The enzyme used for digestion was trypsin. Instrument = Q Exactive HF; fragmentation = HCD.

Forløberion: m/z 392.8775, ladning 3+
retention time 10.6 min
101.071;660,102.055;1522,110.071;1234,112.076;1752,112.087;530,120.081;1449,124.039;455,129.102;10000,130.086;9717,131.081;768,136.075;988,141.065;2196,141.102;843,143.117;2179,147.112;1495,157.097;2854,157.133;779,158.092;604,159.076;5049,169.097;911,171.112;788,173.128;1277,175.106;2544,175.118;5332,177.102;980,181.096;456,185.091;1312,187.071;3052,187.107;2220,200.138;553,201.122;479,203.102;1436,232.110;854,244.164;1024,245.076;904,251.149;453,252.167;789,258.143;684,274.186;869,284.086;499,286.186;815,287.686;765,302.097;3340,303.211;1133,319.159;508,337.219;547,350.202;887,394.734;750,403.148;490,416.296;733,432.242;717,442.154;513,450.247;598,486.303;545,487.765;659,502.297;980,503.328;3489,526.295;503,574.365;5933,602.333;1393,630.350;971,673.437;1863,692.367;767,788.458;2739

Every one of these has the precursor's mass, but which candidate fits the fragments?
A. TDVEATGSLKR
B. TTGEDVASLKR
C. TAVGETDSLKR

B - TTGEDVASLKR. Count of matched b and y ions: 5 for A, 13 for B and 5 for C.

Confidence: very high
Marked peaks:
E immonium 102.055
R-NH3 immonium 112.087
y(1)-NH3 158.092
a(2) 175.106
y(1) 175.118
b(2)-H2O 185.091
y(3)-NH3++ 200.138
b(2) 203.102
y(4)++ 252.167
internal VAS 258.143
internal GED-H2O 284.086
y(2)-NH3 286.186
y(5)++ 287.686
internal GED 302.097
y(2) 303.211
y(6)++ 337.219
y(7)++ 394.734
internal TGED 403.148
y(3) 416.296
y(8)-H2O++ 450.247
y(4)-NH3 486.303
y(9)++ 487.765
y(4) 503.328
y(5) 574.365
y(6) 673.437
y(7) 788.458